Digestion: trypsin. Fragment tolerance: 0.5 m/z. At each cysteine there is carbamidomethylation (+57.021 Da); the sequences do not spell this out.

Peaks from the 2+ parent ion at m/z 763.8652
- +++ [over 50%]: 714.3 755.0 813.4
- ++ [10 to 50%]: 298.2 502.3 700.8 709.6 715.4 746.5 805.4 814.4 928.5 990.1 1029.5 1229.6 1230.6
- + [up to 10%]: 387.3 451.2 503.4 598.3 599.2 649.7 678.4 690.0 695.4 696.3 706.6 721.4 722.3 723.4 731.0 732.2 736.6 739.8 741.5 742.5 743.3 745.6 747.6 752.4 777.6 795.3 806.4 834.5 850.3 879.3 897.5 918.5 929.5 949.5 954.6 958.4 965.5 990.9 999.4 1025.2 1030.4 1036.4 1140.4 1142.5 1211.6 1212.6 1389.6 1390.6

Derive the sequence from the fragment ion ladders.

Taking the precursor at m/z 763.8652 with its charge of 2+, we get a neutral mass of 1525.716 Da.

y ladder from the C-terminus, baseline water + proton = 19.018:
y? 387.3: +368.3 = residues not identified by this step
y? 502.3: +115.0 = D
y? 714.3: +212.0 = perhaps D + P, or L/I + V (order unknown)
y? 813.4: +99.1 = V
y? 928.5: +115.1 = D
y? 1029.5: +101.0 = T
y? 1142.5: +113.0 = L/I
y? 1229.6: +87.1 = S
y? 1389.6: +160.0 = C(+57.02)
From the end of the y ladder to the whole peptide (MH+): 137.1 = H

b series read N-terminus first; origin at a proton (1.007):
b2 298.2: +297.2 = perhaps C(+57.02) + H (order unknown)
b? 1025.2: +727.0 = residues not identified by this step
b? 1140.4: +115.2 = D
Remaining mass between the last b ion and MH+ - H2O: 368.3 = residues not identified by this step

Reading, N- to C-terminus: HCSLTDV<gap 212.0>D<gap 368.3> (unresolved stretches are given as masses). Each L may be isoleucine.

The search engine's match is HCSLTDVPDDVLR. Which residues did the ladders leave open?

The gap of 212.0 is PD, calculated 212.080.
The gap of 368.3 is VLR, calculated 368.254.
Its calculated mass is 1525.719 Da, and the precursor gives 1525.716.

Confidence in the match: 99%
What each peak is:
  298.2 b2
  387.3 y3
  502.3 y4
  695.4 y12(2+)
  714.3 y6
  715.4 y6 13C
  755.0 precursor-H2O(2+)
  813.4 y7
  814.4 y7 13C
  928.5 y8
  929.5 y8 13C
  1025.2 b9
  1029.5 y9
  1030.4 y9 13C
  1140.4 b10
  1142.5 y10
  1229.6 y11
  1230.6 y11 13C
  1389.6 y12
  1390.6 y12 13C